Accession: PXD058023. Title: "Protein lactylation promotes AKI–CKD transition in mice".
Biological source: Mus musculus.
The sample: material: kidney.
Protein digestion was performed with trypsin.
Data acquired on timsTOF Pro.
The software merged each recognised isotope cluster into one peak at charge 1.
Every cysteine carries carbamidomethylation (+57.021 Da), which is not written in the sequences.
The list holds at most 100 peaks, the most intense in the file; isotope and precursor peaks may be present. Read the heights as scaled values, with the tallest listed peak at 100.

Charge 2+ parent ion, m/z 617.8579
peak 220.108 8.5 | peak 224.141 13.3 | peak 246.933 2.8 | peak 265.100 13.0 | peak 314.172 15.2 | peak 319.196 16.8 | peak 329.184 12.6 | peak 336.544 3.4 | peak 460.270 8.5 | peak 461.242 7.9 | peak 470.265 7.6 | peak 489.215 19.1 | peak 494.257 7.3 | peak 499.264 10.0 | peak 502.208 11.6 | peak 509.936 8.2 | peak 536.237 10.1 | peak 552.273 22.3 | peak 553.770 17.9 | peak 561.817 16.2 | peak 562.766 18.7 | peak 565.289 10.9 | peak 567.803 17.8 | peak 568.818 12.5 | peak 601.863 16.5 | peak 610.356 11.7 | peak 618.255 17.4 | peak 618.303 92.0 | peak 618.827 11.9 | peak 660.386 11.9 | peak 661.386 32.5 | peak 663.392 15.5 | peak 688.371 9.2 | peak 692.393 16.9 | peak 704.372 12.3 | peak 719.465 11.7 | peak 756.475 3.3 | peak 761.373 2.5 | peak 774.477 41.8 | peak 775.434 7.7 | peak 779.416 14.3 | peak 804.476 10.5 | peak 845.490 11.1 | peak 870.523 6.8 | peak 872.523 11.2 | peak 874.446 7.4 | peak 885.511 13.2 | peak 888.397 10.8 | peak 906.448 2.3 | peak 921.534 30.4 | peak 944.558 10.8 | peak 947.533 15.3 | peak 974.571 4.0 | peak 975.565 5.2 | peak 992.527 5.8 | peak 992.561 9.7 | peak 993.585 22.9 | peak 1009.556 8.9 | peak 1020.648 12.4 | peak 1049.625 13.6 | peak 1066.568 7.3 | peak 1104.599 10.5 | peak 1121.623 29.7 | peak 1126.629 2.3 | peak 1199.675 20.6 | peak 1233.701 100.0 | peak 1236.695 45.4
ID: LEAFLTQK(+86.04)AK
Est. probability: 0.75
Other candidates: LEAFLTQKAK(+86.04) - 0.15
Protein match: Dual specificity mitogen-activated protein kinase kinase 2 (Map2k2, Q63932) | Taxon: Mus musculus | Precursor neutral mass: 1233.701 Da
Explained peaks (first sequence):
mz,ion
774.477,y6
661.386,y5
921.534,y7
1121.623,y9
314.172,b3
1104.599,y9-NH3
992.561,y8
461.242,b4
975.565,y8-NH3
974.571,y8-H2O
756.475,y6-H2O